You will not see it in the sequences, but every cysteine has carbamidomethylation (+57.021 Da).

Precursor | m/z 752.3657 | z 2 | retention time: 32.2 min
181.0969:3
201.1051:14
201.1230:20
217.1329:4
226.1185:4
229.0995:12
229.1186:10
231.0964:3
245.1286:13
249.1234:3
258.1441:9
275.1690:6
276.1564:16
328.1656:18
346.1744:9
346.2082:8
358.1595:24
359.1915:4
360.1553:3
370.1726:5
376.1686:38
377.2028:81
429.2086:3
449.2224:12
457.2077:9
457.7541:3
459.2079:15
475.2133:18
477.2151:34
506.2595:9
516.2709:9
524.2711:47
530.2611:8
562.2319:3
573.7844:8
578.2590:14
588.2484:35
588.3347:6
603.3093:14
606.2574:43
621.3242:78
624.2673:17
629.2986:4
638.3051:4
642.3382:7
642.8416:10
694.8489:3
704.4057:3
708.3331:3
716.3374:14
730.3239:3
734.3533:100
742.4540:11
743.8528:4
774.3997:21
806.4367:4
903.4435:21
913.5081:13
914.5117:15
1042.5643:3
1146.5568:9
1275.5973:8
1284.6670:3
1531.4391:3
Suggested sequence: DLEDKEGEIQ[Deamidated]AGAK - 99%
Matched intensity: 19%
Protein: Cytoplasmic dynein 1 intermediate chain 2 (DYNC1I2, Q13409)
Protein positions: 251-264
Organism: Homo sapiens
Peak identities: 201.1230 (a2) | 229.1186 (b2) | 258.1441 (y3-NH3) | 275.1690 (y3) | 346.2082 (y4) | 358.1595 (b3) | 359.1915 (y7^2) | 516.2709 (y10^2) | 573.7844 (y11^2) | 588.3347 (y6) | 629.2986 (y12-H2O^2) | 638.3051 (y12^2) | 694.8489 (y13^2) | 730.3239 (b6) | 743.8528 (p-NH3^2) | 774.3997 (y8) | 903.4435 (y9) | 1146.5568 (y11) | 1275.5973 (y12)

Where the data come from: The sample material stems from Homo sapiens. Sample conditions: run type: fraction series; material: cell lysate tryptic digest; method: 2D SCX-RP UHPLC-MS/MS, short gradients; fraction: SCX 20 mM salt step. The digesting enzyme was trypsin. Fragmented using HCD.